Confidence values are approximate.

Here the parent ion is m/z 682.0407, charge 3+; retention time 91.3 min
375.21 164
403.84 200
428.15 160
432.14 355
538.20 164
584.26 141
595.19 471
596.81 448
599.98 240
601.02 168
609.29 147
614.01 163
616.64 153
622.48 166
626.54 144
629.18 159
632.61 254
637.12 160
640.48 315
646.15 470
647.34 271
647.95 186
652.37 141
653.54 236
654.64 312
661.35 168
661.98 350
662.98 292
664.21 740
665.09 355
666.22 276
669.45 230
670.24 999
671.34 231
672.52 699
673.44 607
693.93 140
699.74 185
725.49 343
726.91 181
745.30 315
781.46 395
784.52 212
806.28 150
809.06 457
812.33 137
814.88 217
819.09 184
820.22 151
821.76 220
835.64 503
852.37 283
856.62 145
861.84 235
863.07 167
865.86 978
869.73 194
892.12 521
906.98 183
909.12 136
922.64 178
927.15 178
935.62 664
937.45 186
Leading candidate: NSILGALPVDVIAN[Deamidated]AYGISR
ID confidence: 98%
Lower-ranked matches: -
Modifications: deamidation on N14 | Monoisotopic mass: 2043.1001 Da | Mass error: +0.1 ppm | Bond coverage: 11 of 19 | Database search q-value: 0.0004
Interpreted peaks: 375.21 y3, 428.15 b4, 432.14 y4, 538.20 b6-H2O, 595.19 y5, 596.81 b12 2+, 632.61 b13 2+, 669.45 b7, 725.49 b15 2+, 745.30 y14 2+, 781.46 y7, 809.06 y16 2+, 835.64 b17 2+, 852.37 y8, 865.86 y17 2+, 892.12 b18 2+, 935.62 b19 2+

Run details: Protein cleavage by trypsin. Ions fragmented via CID. Fragments were measured at unit resolution, so match them within 0.5 m/z.